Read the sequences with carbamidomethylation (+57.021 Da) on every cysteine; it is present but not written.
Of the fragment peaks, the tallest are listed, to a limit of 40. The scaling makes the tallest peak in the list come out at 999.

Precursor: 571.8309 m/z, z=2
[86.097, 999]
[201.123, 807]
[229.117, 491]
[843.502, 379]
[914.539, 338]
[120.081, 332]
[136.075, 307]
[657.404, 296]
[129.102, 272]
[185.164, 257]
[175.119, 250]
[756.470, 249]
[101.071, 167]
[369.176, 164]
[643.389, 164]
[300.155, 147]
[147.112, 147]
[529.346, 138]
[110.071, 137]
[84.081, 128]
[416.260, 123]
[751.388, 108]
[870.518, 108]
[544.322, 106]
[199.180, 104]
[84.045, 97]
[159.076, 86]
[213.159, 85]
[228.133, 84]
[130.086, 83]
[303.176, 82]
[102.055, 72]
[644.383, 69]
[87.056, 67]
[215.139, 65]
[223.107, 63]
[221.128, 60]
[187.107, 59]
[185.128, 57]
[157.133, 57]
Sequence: DLASVQLLQR [99%]
Elemental formula: C49H87N15O16 | Precursor mass error: +1.5 ppm | Intensity explained: 65% | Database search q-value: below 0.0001 | Observed mass: 1141.647 Da
What each peak is: 84.05 (Q-NH3 immonium), 86.10 (L/I immonium), 101.07 (Q immonium), 157.13 (internal LA-CO), 159.08 (internal AS), 175.12 (y1+), 185.13 (internal LA), 187.11 (internal SV), 201.12 (a2+), 228.13 (internal VQ), 229.12 (b2+), 300.16 (b3+), 303.18 (y2+), 369.18 (b4-H2O+), 416.26 (y3+), 529.35 (y4+), 657.40 (y5+), 756.47 (y6+), 843.50 (y7+), 914.54 (y8+)

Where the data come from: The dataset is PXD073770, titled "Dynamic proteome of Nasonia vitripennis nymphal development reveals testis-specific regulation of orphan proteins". The sample comes from Nasonia vitripennis. The protein sample was treated with trypsin for digestion. The mass spectrometer used for acquisition was Q Exactive HF.